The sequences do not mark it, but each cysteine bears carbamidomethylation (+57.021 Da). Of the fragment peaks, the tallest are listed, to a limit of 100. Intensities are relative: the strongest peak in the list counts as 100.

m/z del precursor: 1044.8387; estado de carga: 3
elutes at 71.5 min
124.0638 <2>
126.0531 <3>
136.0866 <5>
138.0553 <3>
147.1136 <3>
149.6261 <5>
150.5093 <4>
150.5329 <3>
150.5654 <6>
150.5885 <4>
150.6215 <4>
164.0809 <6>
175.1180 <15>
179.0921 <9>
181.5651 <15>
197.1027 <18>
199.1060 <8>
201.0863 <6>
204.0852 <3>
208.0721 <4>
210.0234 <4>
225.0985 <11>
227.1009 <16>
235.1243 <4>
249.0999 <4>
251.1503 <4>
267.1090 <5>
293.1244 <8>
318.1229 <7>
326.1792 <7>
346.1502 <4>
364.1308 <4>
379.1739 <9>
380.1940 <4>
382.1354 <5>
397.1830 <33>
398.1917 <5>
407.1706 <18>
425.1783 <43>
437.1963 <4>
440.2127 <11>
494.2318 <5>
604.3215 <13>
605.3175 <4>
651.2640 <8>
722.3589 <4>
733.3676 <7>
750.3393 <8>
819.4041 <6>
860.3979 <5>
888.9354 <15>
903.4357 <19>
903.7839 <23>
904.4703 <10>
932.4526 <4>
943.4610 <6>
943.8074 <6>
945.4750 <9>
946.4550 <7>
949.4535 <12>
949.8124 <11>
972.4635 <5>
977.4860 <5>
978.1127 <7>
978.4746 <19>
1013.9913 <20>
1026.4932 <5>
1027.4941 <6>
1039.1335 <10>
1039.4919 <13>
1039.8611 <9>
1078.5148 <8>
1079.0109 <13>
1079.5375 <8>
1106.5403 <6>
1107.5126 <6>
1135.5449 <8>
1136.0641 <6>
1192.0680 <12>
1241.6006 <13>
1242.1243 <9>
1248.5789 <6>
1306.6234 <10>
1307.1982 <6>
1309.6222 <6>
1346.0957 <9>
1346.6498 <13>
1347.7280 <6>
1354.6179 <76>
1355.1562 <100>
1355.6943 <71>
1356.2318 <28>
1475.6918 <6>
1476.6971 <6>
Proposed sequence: AESHPEVNIEHLGQVVQCSREEGLVCR, probable, 90%
Mods: only the fixed ones | Elemental formula: C129H210N42O45S2 | Theoretical neutral mass: 3131.4877 Da | Error: +2.1 ppm | Share of listed intensity explained: 28% | Protein: Mucin-5AC (MUC5AC, P98088) | Protein positions: 4678-4704 | Stretches of unproven order: A1-E2, S3-H4, P5-E6, N8-I9, G13-R20, G23-C26
Annotated peaks: 175.1180 = y1, 201.0863 = b2, 204.0852 = b4-H2O++, 318.1229 = y2-NH3, 380.1940 = internal IEH, 397.1830 = a4, 407.1706 = b4-H2O, 425.1783 = b4, 440.2127 = internal PEVN, 494.2318 = internal NIEH, 604.3215 = y5, 651.2640 = b6, 733.3676 = y6, 750.3393 = b7, 888.9354 = y15++, 945.4750 = y16++, 977.4860 = b9, 1013.9913 = y17++, 1078.5148 = y18++, 1079.0109 = y18++ iso1, 1136.0641 = b20++, 1192.0680 = y20++, 1241.6006 = y21++, 1475.6918 = y12-NH3, 1476.6971 = y12-NH3 iso1

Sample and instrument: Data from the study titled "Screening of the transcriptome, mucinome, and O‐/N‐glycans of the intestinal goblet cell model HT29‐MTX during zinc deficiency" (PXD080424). Sampled organism(s): Homo sapiens. Proteolysis: trypsin. The mass spectrometer used was Orbitrap Eclipse, with HCD as the fragmentation method.